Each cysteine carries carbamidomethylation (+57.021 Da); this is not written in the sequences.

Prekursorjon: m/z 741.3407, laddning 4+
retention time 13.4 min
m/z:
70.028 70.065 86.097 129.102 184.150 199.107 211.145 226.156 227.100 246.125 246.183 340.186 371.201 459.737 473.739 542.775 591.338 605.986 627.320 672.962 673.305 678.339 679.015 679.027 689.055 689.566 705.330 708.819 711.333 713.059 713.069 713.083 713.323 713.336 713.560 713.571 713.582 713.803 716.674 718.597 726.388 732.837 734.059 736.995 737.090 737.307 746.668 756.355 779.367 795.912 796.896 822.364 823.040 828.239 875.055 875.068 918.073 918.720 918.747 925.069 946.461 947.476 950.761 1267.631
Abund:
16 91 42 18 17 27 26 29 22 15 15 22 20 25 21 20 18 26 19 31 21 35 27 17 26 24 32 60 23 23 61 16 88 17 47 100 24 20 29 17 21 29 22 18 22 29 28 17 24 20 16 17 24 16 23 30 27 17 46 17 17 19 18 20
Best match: LPECEADDGCPKPPEIAHGYVEHSVR - 90%
Mods: only the fixed ones | Formula: C126H192N36O43S2 | Mass error: -1.6 ppm | Matched intensity: 42% | Bonds covered: 11 of 25 | Observed mass: 2961.334 Da | Order not fixed by the main ion series: C4-D7, G9-C10, P11-K12, P13-H18, G19-Y20, H23-R26
What each peak is:
imm(P): 70.065
imm(L/I): 86.097
b2: 211.145
b3: 340.186
y8 2+: 473.739
y16 3+: 605.986
y5: 627.320
b18 3+: 672.962
y18 3+: 678.339
y25 4+: 713.069
y25 4+ iso1: 713.323
y25 4+ iso2: 713.571
y19 3+: 716.674
y6: 726.388
precursor-NH3 4+: 737.090
y14 2+: 795.912
b22 3+: 822.364
y23 3+: 875.055
y24 3+: 918.073
y8: 946.461

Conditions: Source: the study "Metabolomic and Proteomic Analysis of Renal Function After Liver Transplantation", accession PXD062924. The sample analysed here came from Homo sapiens. Serum digested with EasyPep kit; pooled serum depleted of HSA/immunoglobulin; reversed-phase AdvanceBio peptide mapping column, 0.1% formic acid/acetonitrile 51 min gradient; Agilent Q-TOF 6546, positive ESI, iterative MS/MS on pooled sample. Conditions of this sample: run type: pooled QC; method: iterative MS/MS, 8 µl injection, HSA/immunoglobulin depleted. The enzyme used for digestion was trypsin. Fragmented by CID.